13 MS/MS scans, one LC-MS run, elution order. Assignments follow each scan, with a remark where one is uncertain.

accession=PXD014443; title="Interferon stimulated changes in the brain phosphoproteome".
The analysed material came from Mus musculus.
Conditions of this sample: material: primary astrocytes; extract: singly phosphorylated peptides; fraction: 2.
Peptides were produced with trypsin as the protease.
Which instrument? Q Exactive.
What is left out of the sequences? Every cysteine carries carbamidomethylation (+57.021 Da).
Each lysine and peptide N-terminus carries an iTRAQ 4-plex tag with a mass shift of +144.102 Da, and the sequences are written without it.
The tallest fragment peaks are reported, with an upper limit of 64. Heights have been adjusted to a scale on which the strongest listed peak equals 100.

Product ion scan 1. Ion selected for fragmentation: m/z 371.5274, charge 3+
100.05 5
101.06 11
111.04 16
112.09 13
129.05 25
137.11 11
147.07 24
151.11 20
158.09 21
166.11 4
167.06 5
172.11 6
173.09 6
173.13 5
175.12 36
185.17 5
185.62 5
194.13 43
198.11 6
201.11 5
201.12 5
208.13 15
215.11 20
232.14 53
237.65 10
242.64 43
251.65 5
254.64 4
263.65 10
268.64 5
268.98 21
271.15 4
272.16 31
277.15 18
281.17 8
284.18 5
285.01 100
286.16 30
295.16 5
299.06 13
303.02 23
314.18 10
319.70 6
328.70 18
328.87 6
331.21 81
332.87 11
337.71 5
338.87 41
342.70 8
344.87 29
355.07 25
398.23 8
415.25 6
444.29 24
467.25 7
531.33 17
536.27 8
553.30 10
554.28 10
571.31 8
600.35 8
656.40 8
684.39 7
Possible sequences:
#1 RNS[+79.9663]SLVGR	highly likely
Molecular formula: C39[13C]3H78N16[15N]O16P
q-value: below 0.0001
Residues whose order the peaks leave open: none
Fragment ions: y3 at 331.21 | y2 at 232.14 | b3-H3PO4²⁺ at 242.64 | precursor-H3PO4³⁺ at 338.87 | y1 at 175.12 | b4-H3PO4²⁺ at 286.16 | y4 at 444.29 | y1-NH3 at 158.09 | y2-NH3 at 215.11 | b1²⁺ at 151.11 | y5 at 531.33 | b2²⁺ at 208.13 | imm R-NH3 at 112.09 | y3-NH3 at 314.18 | b5-H3PO4²⁺ at 342.70 | b4-H3PO4 at 571.31 | y6-H3PO4 at 600.35 | b2-NH3 at 398.23 | b5-H3PO4 at 684.39 | b2 at 415.25 | int SL at 201.12 | int SL-CO at 173.13 | y3²⁺ at 166.11

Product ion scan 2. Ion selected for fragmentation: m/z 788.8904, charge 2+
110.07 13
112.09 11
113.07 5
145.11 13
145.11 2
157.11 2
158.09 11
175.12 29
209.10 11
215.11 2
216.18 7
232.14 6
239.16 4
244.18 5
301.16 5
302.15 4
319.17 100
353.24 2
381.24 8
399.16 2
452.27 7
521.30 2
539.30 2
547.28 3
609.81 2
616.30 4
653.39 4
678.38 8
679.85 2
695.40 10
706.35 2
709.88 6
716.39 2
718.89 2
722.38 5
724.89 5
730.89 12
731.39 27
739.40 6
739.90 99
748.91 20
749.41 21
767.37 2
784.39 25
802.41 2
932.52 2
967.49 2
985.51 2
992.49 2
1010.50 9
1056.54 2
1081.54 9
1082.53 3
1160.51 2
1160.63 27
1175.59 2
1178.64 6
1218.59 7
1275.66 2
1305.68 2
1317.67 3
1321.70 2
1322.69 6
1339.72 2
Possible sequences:
#1 VHASRPAS[+79.9663]LDSGR	almost certain
Molecular formula: C59[13C]3H106N22[15N]O23P
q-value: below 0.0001
Residues whose order the peaks leave open: P6-S8, L9-D10
Fragment ions: y3 at 319.17 | precursor-H3PO4²⁺ at 739.90 | y1 at 175.12 | b10-H3PO4 at 1160.63 | y8-H3PO4 at 784.39 | imm H at 110.07 | whole tag at 145.11 | y1-NH3 at 158.09 | imm R-NH3 at 112.09 | int HA at 209.10 | b5 at 695.40 | b2 at 381.24 | b5-NH3 at 678.38 | a1 at 216.18 | b3 at 452.27 | y2 at 232.14 | y3-H2O at 301.16 | b1 at 244.18 | y3-NH3 at 302.15 | y6-H3PO4 at 616.30 | y5 at 547.28 | b4 at 539.30 | a2 at 353.24 | y1-H2O at 157.11 | b8-H3PO4 at 932.52 | b4-H2O at 521.30 | y2-NH3 at 215.11

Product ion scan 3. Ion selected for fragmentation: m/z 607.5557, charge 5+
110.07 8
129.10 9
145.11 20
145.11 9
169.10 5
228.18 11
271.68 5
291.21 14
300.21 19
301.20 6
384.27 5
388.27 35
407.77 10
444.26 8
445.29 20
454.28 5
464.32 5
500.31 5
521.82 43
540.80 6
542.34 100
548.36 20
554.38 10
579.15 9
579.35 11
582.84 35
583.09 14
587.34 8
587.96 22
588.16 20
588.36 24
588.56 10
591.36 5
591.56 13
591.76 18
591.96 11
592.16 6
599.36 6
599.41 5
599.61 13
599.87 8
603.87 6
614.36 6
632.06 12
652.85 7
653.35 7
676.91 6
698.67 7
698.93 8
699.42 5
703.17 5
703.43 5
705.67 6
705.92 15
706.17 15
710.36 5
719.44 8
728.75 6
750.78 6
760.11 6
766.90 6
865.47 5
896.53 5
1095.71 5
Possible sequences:
#1 VAEKRTS[+79.9663]PSKPSSAPALKPGPK	highly likely
Molecular formula: C118[13C]15H230N34[15N]5O38P
Residues whose order the peaks leave open: V1-E3, K4-S7, P8-K10, P11-A14, P15-A16
Fragment ions: y4 at 542.34 | b7-H3PO4²⁺ at 521.82 | y2 at 388.27 | precursor-H3PO4⁵⁺ 13C2 at 588.36 | precursor-H3PO4⁵⁺ at 587.96 | y3 at 445.29 | y8²⁺ at 548.36 | whole tag at 145.11 | precursor-H3PO4⁵⁺ 13C at 588.16 | y1 at 291.21 | y15³⁺ at 632.06 | y5²⁺ at 407.77 | int PALK at 554.38 | precursor-H3PO4⁵⁺ 13C3 at 588.56 | y12²⁺ at 719.44 | b3 at 444.26 | y4²⁺ at 271.68 | y8 at 1095.71 | int AP at 169.10 | y6²⁺ at 464.32

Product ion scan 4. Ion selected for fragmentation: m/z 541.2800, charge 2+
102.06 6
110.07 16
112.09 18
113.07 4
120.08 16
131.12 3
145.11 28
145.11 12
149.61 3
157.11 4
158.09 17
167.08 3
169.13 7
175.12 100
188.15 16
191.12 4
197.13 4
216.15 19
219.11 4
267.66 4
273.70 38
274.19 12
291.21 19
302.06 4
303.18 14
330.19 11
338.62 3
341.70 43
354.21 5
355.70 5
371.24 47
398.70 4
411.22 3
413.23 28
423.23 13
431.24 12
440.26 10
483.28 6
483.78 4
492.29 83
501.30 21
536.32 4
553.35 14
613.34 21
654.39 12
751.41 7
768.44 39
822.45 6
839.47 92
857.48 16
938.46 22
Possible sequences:
#1 ANTLS[+79.9663]PVR	almost certain
Molecular formula: C40[13C]3H77N13[15N]O16P
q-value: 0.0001
Residues whose order the peaks leave open: L4-S5
Fragment ions: y1 at 175.12 | precursor-H3PO4²⁺ at 492.29 | y3 at 371.24 | y7-H3PO4 at 768.44 | b3-H2O at 413.23 | whole tag at 145.11 | b5-H3PO4 at 613.34 | b1 at 216.15 | imm R-NH3 at 112.09 | y1-NH3 at 158.09 | a1 at 188.15 | y5-H3PO4 at 553.35 | b3 at 431.24 | y2 at 274.19 | y6-H3PO4 at 654.39 | b2 at 330.19 | y4-H3PO4 at 440.26 | int PV-CO at 169.13 | y3-NH3 at 354.21 | int PV at 197.13 | y1-H2O at 157.11

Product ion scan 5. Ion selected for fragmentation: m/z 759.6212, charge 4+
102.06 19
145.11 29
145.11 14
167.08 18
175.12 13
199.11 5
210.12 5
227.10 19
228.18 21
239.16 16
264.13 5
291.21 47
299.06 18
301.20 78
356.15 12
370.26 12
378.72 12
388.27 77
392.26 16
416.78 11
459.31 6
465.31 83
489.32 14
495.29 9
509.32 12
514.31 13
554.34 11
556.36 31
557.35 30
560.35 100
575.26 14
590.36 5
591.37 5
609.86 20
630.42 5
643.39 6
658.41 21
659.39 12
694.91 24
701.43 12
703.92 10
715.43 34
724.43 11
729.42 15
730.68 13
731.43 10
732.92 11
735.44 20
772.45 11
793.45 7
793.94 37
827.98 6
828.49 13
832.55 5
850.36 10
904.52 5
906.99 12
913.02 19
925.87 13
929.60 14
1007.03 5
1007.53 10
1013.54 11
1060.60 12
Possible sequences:
#1 KSSPKEEVAS[+79.9663]EPEEAAS[+79.9663]PTTPK	almost certain
Molecular formula: C113[13C]12H209N29[15N]4O49P2
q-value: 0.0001
Residues whose order the peaks leave open: K1-S3, P4-E7, S10-P18
Fragment ions: y2 at 388.27 | y1 at 291.21 | b11-H3PO4²⁺ at 793.94 | whole tag at 145.11 | b9²⁺ at 694.91 | b7²⁺ at 609.86 | imm E at 102.06 | b10-H3PO4²⁺ at 729.42 | y3 at 489.32 | int EPE at 356.15 | b8²⁺ at 659.39 | y6-H3PO4²⁺ at 378.72 | y2-H2O at 370.26 | b13-H3PO4²⁺ at 906.99 | b15-H3PO4²⁺ 13C at 1007.53 | b15-H3PO4²⁺ at 1007.03 | b3 at 591.37 | y4 at 590.36

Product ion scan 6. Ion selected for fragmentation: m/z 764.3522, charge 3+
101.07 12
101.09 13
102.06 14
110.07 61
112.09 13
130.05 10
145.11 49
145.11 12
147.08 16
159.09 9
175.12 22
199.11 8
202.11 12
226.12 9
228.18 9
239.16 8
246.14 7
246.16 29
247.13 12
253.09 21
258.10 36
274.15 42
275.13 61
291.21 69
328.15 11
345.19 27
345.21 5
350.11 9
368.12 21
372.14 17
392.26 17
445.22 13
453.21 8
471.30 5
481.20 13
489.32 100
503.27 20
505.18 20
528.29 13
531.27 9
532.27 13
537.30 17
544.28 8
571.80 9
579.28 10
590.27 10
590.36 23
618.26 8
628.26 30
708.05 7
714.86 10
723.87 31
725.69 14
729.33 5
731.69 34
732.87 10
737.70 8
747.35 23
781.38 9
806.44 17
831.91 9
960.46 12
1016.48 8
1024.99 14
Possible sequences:
#1 EAWTDGRQS[+79.9663]TESETPTK	highly likely
Molecular formula: C87[13C]6H148N25[15N]2O38P
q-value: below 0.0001
Residues whose order the peaks leave open: T4-D5, G6-R7, Q8-E11, S12-E13
Fragment ions: y3 at 489.32 | y1 at 291.21 | whole tag at 145.11 | b1 at 274.15 | precursor-H3PO4³⁺ at 731.69 | y12-H3PO4²⁺ at 723.87 | a1 at 246.16 | b2 at 345.19 | y4 at 590.36 | b5 at 747.35 | a3 at 503.27 | y2 at 392.26 | y6 at 806.44 | imm E at 102.06 | imm R-NH3 at 112.09 | b7 at 960.46 | imm Q at 101.07 | int ETP at 328.15 | b9-H3PO4²⁺ at 579.28 | imm W at 159.09 | b3 at 531.27 | y13-H3PO4²⁺ at 781.38 | y14-H3PO4²⁺ at 831.91 | int TP at 199.11 | b5-H2O at 729.33 | y3-H2O at 471.30

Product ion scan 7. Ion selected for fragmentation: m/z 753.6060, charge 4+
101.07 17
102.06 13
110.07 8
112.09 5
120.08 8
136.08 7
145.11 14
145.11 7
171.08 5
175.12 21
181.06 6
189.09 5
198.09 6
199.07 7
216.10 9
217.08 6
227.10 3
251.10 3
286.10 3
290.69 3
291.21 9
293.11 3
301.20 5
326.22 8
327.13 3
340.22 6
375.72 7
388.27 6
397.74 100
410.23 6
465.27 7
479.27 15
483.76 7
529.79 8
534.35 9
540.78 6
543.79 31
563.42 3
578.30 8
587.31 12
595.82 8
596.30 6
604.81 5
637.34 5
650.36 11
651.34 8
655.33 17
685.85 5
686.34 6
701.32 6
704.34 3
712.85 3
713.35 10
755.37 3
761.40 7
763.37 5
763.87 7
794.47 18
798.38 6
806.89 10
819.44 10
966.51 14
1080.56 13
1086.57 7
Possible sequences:
#1 YKVDYESQSTDTQNFS[+79.9663]SESKR	more likely than not
#2 YKVDYESQSTDTQNFSS[+79.9663]ESKR	less likely
Fragment ions (best match): b4²⁺ at 397.74 | b6²⁺ at 543.79 | y1 at 175.12 | b4 at 794.47 | y10-H3PO4²⁺ at 655.33 | imm Q at 101.07 | b5²⁺ at 479.27 | whole tag at 145.11 | y7-H3PO4 at 966.51 | imm E at 102.06 | y8-H3PO4 at 1080.56 | b7²⁺ at 587.31 | int KVDY at 650.36 | y13-H3PO4²⁺ at 806.89 | y6-H3PO4 at 819.44 | int SQ at 216.10 | y3 at 534.35 | b7-H2O²⁺ at 578.30 | imm F at 120.08 | b8²⁺ at 651.34 | b6 at 1086.57 | y12-H3PO4²⁺ 13C at 763.87 | y7-H3PO4²⁺ at 483.76 | int ES-H2O at 199.07 | imm Y at 136.08 | y5²⁺ at 375.72 | int ES at 217.08 | b3²⁺ at 340.22 | y8-H3PO4²⁺ at 540.78 | b9-NH3²⁺ at 686.34 | y6-H3PO4²⁺ at 410.23 | int SQ-H2O at 198.09 | int ST-H2O at 171.08 | y9-H3PO4²⁺ at 604.81 | y12-H3PO4²⁺ at 763.37 | b9-H2O²⁺ at 685.85 | int ST at 189.09 | imm R-NH3 at 112.09 | y11-H3PO4²⁺ at 712.85 | b2²⁺ at 290.69 | int YE at 293.11

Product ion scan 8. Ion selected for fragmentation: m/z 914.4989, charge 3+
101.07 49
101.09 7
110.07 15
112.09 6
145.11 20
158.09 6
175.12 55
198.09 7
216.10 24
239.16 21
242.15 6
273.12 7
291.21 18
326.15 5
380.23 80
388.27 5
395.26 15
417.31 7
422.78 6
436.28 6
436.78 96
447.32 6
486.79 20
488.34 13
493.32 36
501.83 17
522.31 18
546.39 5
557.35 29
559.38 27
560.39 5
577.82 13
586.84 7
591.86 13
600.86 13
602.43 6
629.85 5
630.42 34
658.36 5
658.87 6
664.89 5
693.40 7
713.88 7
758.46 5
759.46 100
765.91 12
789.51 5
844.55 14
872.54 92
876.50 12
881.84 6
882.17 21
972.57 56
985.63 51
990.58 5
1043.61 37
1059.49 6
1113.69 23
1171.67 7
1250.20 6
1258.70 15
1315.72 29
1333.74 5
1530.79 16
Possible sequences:
#1 KAAAELLQSQGSQAGGS[+79.9663]QTLKR	highly likely
Molecular formula: C104[13C]9H198N34[15N]3O39P
Residues whose order the peaks leave open: S12-S17, Q18-T19
Fragment ions: b5 at 759.46 | b6²⁺ at 436.78 | b6 at 872.54 | b5²⁺ at 380.23 | y8-H3PO4 at 972.57 | y1 at 175.12 | b7 at 985.63 | imm Q at 101.07 | y9-H3PO4 at 1043.61 | b7²⁺ at 493.32 | b4 at 630.42 | b8²⁺ at 557.35 | y12-H3PO4 at 1315.72 | b3 at 559.38 | int QS at 216.10 | b8 at 1113.69 | whole tag at 145.11 | y8-H3PO4²⁺ at 486.79 | y9-H3PO4²⁺ at 522.31 | y5²⁺ at 395.26 | y11-H3PO4 at 1258.70 | a6 at 844.55 | b9²⁺ at 600.86 | b9-H2O²⁺ at 591.86 | b2 at 488.34 | y14-H3PO4²⁺ at 765.91 | b11²⁺ at 693.40 | y10-H3PO4 at 1171.67 | int QS-H2O at 198.09 | int SQG at 273.12 | b1 at 417.31 | imm R-NH3 at 112.09 | y12-H3PO4²⁺ 13C at 658.87 | a4 at 602.43 | int LQ at 242.15 | precursor-H3PO4³⁺ at 881.84 | y2 at 447.32 | y1-NH3 at 158.09 | y3 at 560.39 | y12-H3PO4²⁺ at 658.36 | b10²⁺ at 664.89 | y11-H3PO4²⁺ at 629.85 | y5 at 789.51

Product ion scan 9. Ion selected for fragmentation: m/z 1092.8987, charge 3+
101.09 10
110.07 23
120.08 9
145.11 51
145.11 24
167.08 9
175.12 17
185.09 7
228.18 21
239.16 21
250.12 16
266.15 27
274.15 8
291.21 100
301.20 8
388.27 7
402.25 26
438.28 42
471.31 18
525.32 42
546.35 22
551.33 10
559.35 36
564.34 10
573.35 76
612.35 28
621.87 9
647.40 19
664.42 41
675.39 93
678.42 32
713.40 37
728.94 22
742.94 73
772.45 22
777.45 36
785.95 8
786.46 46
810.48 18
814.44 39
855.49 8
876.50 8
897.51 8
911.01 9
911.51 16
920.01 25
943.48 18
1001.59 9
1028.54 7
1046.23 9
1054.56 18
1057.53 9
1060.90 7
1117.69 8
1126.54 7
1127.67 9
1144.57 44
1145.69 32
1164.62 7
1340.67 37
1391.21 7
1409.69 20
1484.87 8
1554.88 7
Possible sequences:
#1 EKEPTKPLESPTS[+79.9663]PVSNETTSSFK	about even
#2 EKEPTKPLES[+79.9663]PTSPVSNETTSSFK	less likely
#3 EKEPTKPLESPT[+79.9663]SPVSNETTSSFK	less likely
Fragment ions (best match): y1 at 291.21 | b3 at 675.39 | b6²⁺ at 573.35 | b9²⁺ at 742.94 | whole tag at 145.11 | b10²⁺ at 786.46 | y9 at 1144.57 | y2 at 438.28 | y3 at 525.32 | y6 at 814.44 | y11 at 1340.67 | y5 at 713.40 | b10-H2O²⁺ at 777.45 | b6 at 1145.69 | b8²⁺ at 678.42 | y4 at 612.35 | int KE at 402.25 | b13-H3PO4²⁺ at 920.01 | b2 at 546.35 | y12-H3PO4 at 1409.69 | a3 at 647.40 | int PTK at 471.31 | int PTKPLE at 810.48 | y7 at 943.48 | b6-H2O²⁺ at 564.34 | b6-H2O at 1127.67 | int SP-H2O at 167.08 | b7²⁺ at 621.87 | y8 at 1057.53 | imm F at 120.08 | b12-H2O²⁺ at 876.50 | b1 at 274.15 | b9 at 1484.87 | b5-H2O at 855.49 | a6 at 1117.69 | y9-H2O at 1126.54 | b10-NH3 at 1554.88 | int SP at 185.09

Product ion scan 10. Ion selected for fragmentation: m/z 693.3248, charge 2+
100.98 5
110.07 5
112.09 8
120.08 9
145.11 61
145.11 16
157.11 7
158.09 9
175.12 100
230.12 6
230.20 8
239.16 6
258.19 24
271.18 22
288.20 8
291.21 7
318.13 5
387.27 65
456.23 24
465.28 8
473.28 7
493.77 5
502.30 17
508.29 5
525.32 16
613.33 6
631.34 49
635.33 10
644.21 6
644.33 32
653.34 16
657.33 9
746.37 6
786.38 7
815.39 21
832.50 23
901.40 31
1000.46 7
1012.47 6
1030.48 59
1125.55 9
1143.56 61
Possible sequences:
#1 LSQS[+79.9663]DEDVIR	almost certain
Molecular formula: C51[13C]3H93N15[15N]O24P
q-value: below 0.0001
Residues whose order the peaks leave open: S2-Q3
Fragment ions: y1 at 175.12 | y3 at 387.27 | whole tag at 145.11 | y9-H3PO4 at 1030.48 | y5 at 631.34 | precursor-H3PO4²⁺ at 644.33 | b7-H3PO4 at 901.40 | b1 at 258.19 | y2-NH3 at 271.18 | y7-H3PO4 at 815.39 | y4 at 502.30 | y1-NH3 at 158.09 | b5-H3PO4 at 657.33 | imm R-NH3 at 112.09 | a1 at 230.20 | y2 at 288.20 | b3 at 473.28 | b8-H3PO4 at 1000.46 | b6-H3PO4 at 786.38 | y1-H2O at 157.11 | y6 at 746.37 | y5-H2O at 613.33

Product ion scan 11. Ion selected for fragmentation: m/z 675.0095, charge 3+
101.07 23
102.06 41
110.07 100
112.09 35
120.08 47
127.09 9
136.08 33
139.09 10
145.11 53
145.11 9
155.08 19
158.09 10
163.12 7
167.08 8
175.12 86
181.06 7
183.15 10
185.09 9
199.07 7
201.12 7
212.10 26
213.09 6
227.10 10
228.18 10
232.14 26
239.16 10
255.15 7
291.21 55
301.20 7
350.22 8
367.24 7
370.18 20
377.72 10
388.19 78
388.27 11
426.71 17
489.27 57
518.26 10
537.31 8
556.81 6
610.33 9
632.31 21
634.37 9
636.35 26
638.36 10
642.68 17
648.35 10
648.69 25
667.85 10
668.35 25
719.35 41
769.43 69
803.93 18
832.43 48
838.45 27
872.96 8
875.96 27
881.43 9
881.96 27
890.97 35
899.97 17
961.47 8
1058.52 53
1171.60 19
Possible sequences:
#1 SSS[+79.9663]PIRLPEISGGQTNR	highly likely
Molecular formula: C78[13C]3H140N26[15N]O31P
Residues whose order the peaks leave open: S2-S3, P4-R6, Q14-N16
Fragment ions: y1 at 175.12 | b3-H3PO4 at 388.19 | y14²⁺ at 769.43 | whole tag at 145.11 | y10 at 1058.52 | y8 at 832.43 | imm E at 102.06 | y7 at 719.35 | imm R-NH3 at 112.09 | b16-H3PO4²⁺ at 875.96 | b1 at 232.14 | imm Q at 101.07 | y6 at 632.31 | y11 at 1171.60 | y15-H3PO4²⁺ at 803.93 | b6²⁺ at 426.71 | b6-H3PO4²⁺ at 377.72 | y4 at 518.26 | y1-NH3 at 158.09 | y9 at 961.47 | int PIR at 367.24

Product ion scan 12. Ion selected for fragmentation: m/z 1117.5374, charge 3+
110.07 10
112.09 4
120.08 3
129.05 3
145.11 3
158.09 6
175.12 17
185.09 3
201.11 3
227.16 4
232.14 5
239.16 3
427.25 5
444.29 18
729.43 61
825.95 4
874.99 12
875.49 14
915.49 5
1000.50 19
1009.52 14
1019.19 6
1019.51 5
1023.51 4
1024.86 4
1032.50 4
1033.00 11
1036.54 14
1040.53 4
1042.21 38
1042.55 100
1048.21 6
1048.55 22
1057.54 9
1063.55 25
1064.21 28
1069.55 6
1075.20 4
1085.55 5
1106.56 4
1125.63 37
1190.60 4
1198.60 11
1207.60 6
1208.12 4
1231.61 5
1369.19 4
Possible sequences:
#1 RGS[+79.9663]M[+15.9949]NNEM[+15.9949]LSPEVGPVRDPLADGVEVLGR	about even
#2 RGSM[+15.9949]NNEM[+15.9949]LS[+79.9663]PEVGPVRDPLADGVEVLGR	about even
Fragment ions (best match): y7 at 729.43 | y11 at 1125.63 | y4 at 444.29 | y1 at 175.12 | y17²⁺ 13C at 875.49 | y17²⁺ at 874.99 | y1-NH3 at 158.09 | y9 at 915.49 | y2 at 232.14 | b3-H3PO4 at 427.25 | imm R-NH3 at 112.09 | whole tag at 145.11

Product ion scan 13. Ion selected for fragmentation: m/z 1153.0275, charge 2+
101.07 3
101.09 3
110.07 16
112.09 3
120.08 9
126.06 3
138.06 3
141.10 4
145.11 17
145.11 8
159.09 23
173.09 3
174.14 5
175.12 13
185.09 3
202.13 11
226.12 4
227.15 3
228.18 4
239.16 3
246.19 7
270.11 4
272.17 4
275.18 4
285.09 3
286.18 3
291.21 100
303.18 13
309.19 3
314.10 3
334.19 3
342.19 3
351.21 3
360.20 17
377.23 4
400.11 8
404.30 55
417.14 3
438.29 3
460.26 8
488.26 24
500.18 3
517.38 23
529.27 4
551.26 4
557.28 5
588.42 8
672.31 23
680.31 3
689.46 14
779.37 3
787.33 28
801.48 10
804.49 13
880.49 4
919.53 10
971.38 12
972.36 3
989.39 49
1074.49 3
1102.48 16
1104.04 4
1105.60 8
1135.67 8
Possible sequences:
#1 GTGQS[+79.9663]DDSDIWDDTALIK	almost certain
Molecular formula: C89[13C]6H150N23[15N]2O39P
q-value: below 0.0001
Residues whose order the peaks leave open: S5-I10
Fragment ions: y1 at 291.21 | y2 at 404.30 | b9-H3PO4 at 989.39 | b7-H3PO4 at 787.33 | b4 at 488.26 | imm W at 159.09 | b6-H3PO4 at 672.31 | y3 at 517.38 | whole tag at 145.11 | b3 at 360.20 | b10-H3PO4 at 1102.48 | y5 at 689.46 | y6 at 804.49 | b2 at 303.18 | b1 at 202.13 | y7 at 919.53 | y8 at 1105.60 | y4 at 588.42 | a4 at 460.26 | b5-H3PO4 at 557.28 | a1 at 174.14 | a2 at 275.18 | precursor-H3PO4²⁺ at 1104.04 | imm Q at 101.07 | int TA at 173.09 | int TAL at 286.18 | int WDD at 417.14 | b3-H2O at 342.19